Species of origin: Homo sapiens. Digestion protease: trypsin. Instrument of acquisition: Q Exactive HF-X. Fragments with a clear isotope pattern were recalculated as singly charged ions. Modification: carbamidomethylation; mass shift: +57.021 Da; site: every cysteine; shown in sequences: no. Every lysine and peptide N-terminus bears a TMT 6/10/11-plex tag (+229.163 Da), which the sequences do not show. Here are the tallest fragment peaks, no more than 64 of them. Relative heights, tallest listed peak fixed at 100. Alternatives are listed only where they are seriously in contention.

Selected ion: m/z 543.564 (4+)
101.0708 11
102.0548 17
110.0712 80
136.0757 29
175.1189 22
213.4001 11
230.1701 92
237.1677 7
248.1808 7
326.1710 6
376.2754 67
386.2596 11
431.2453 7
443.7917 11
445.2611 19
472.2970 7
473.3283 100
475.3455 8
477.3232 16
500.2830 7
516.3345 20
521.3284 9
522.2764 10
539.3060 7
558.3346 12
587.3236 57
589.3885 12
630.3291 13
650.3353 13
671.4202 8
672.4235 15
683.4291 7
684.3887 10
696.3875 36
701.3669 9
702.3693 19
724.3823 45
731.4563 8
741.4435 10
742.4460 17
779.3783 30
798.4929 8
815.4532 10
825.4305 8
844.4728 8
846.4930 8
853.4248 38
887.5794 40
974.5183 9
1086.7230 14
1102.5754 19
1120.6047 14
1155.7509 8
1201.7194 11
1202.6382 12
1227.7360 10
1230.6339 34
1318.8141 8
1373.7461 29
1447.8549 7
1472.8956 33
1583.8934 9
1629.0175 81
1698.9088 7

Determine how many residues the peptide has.
A total of 12 residues.

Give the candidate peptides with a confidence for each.
LEDHEYKPLDPK (high)

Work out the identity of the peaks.
mz,ion
102.0548,E immonium
110.0712,H immonium
136.0757,Y immonium
230.1701,whole tag
237.1677,y2 2+
326.1710,int(PLD)
376.2754,y1
472.2970,b2
473.3283,y2
539.3060,p-NH3 4+
587.3236,b3
683.4291,y4-H2O
696.3875,a4
724.3823,b4
798.4929,y5
825.4305,a5
853.4248,b5
1155.7509,y6
1318.8141,y7
1373.7461,b7
1447.8549,y8
1583.8934,b9
1698.9088,b10